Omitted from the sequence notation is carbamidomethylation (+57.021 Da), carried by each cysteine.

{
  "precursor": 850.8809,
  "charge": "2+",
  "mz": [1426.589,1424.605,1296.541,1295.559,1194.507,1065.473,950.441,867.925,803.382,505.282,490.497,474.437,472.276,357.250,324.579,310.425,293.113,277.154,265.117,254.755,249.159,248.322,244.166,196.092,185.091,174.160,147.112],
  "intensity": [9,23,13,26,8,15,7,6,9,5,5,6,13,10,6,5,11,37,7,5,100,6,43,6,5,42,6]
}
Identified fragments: 249.16 (a2), 244.17 (y2), 277.15 (b2), 1295.56 (y11), 1424.61 (y12), 1065.47 (y9), 472.28 (y4), 293.11 (internal YE), 357.25 (y3), 803.38 (y7), 1194.51 (y10), 265.12 (internal YE-28), 950.44 (y8), 147.11 (y1)
Proposed sequence: IYETEDFDSEDLPK (high, 99%)
Theoretical neutral mass: 1699.7465 Da
Precursor error: +0.5 ppm
Bonds covered: 10 of 13
Protein: Cathepsin Z-1 (cpz-1, G5EGP8)
Location: 54-67
Species: Caenorhabditis elegans
Neutral mass: 1699.747 Da
Order not shown by the fragments: I1-Y2, D8-E10

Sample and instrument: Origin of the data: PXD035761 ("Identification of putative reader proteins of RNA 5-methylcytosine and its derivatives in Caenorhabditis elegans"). The sample was prepared from Caenorhabditis elegans. Experimental condition: material: whole worm lysate, RNA bait pulldown; time: gravid adult; medium: NGM plates with E. coli HB101. The proteins were cleaved with trypsin. The experiment used Q Exactive as its mass spectrometer. Fragment m/z values are singly charged equivalents where a charge could be assigned, and as recorded otherwise.